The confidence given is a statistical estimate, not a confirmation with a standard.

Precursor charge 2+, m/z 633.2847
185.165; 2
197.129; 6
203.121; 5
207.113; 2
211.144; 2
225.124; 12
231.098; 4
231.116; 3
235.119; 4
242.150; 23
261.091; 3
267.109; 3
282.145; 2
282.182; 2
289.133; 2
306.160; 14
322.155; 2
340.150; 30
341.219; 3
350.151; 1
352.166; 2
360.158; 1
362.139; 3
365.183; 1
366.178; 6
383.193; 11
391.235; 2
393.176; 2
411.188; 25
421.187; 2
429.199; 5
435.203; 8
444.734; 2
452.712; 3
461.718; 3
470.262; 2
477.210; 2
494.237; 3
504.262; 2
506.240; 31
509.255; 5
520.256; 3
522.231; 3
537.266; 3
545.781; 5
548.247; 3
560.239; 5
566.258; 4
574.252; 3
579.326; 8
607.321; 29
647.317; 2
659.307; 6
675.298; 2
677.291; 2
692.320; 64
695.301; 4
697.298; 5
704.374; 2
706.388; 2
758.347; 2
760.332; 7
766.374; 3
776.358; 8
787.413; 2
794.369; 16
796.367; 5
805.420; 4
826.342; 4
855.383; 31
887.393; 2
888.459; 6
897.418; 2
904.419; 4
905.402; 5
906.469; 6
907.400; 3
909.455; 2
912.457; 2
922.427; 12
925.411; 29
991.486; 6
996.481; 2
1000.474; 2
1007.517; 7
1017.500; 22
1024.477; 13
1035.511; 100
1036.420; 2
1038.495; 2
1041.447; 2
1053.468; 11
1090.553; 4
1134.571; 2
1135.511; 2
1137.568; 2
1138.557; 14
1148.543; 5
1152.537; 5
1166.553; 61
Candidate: [Glu->pyro-Glu]-ELDAYWAEMR
Probability correct: 70%
Precursor neutral mass: 1264.555 Da
Fragment matches: {"y5": 692.320, "y4": 506.240, "y6": 855.383, "b3": 340.150, "b4": 411.188, "y2": 306.160, "b2": 225.124, "a4": 383.193, "y3": 435.203, "b6": 760.332, "a2": 197.129, "b5": 574.252, "b2-H2O": 207.113, "y5-NH3": 675.298, "b4-H2O": 393.176, "y2-NH3": 289.133, "int(AYW)": 421.187, "y8": 1041.447}

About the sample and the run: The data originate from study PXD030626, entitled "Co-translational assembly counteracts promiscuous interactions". In terms of species, the sample is from Saccharomyces cerevisiae. The peptides result from digestion with trypsin. Mass spectrometer: Orbitrap Fusion Lumos. The peak lists were processed by MaxQuant, which moves fragments of known charge to their 1+ m/z.